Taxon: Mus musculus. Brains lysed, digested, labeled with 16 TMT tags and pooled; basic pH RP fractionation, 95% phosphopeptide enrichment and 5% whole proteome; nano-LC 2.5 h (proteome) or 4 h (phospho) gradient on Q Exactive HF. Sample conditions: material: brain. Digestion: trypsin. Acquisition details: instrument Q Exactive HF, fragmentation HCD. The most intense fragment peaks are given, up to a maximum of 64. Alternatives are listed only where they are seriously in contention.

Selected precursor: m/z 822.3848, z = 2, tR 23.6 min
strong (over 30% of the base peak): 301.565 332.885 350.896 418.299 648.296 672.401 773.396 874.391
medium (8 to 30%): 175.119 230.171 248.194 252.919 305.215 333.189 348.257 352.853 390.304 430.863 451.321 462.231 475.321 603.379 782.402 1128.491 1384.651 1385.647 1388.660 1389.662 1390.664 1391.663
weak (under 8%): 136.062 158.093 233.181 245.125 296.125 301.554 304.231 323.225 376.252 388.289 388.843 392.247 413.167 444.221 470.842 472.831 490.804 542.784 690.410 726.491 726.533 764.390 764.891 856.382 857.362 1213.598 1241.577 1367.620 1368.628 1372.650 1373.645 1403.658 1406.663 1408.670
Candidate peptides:
1. (tmtpro)-LGQS(ph)PEGEEASR (prob. 99%)
PTMs: a TMTpro tag on the N-terminus and phosphorylation on S4; Formula: C58[13C]7H108N17[15N]2O28P; Theoretical neutral mass: 1642.7524 Da; Error: +1.6 ppm; Intensity explained: 42%; Bond coverage: 8 of 11; Protein: Calcium/calmodulin-dependent protein kinase type 1B (Pnck, Q9QYK9); Residues: 313-324; Order not shown by the fragments: P5-E6, G7-E8, A10-S11
Annotation: 175.119 = y1, 333.189 = y3, 462.231 = y4, 648.296 = y6, 874.391 = y8, 418.299 = b1, 475.321 = b2, 603.379 = b3, 158.093 = y1-NH3, 245.125 = y2-NH3, 444.221 = y4-H2O, 856.382 = y8-H2O, 857.362 = y8-NH3, 1128.491 = y11-H3PO4, 672.401 = b4-H3PO4, 1213.598 = b9-H3PO4, 390.304 = a1, 773.396 = parent-H3PO4^2, 413.167 = int(PEGE), 305.215 = cleaved tag